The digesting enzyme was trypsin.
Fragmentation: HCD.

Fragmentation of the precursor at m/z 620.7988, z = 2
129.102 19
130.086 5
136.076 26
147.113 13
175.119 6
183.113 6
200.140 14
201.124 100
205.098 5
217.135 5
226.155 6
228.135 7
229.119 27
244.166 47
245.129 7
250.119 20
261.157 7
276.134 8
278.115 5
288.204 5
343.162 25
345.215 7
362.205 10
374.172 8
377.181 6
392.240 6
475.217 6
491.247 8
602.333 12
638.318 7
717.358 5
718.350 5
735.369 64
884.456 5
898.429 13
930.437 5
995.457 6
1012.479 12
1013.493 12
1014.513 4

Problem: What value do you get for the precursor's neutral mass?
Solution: The m/z less the proton mass (1.00728), all multiplied by 2, is 1239.583 Da.

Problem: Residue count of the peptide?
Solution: The peptide has 10 residues.

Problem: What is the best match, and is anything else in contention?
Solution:
#1 DINYPFETNK | 99%

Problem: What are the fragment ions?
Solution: 147.113 -> y1; 261.157 -> y2; 362.205 -> y3; 491.247 -> y4; 638.318 -> y5; 735.369 -> y6; 898.429 -> y7; 1012.479 -> y8; 229.119 -> b2; 343.162 -> b3; 129.102 -> y1-H2O; 130.086 -> y1-NH3; 717.358 -> y6-H2O; 995.457 -> y8-NH3; 201.124 -> a2; 200.140 -> internal IN-CO; 217.135 -> internal PF-CO; 228.135 -> internal IN; 245.129 -> internal PF; 250.119 -> internal NY-CO; 278.115 -> internal NY; 374.172 -> internal PFE; 475.217 -> internal PFET; 136.076 -> imm. Y

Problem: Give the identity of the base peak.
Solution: At m/z 201.124: a2, corresponding to the first 2 residues (DI), charge 1+, minus CO.

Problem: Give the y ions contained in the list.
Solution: y1, y2, y3, y4, y5, y6, y7 and y8.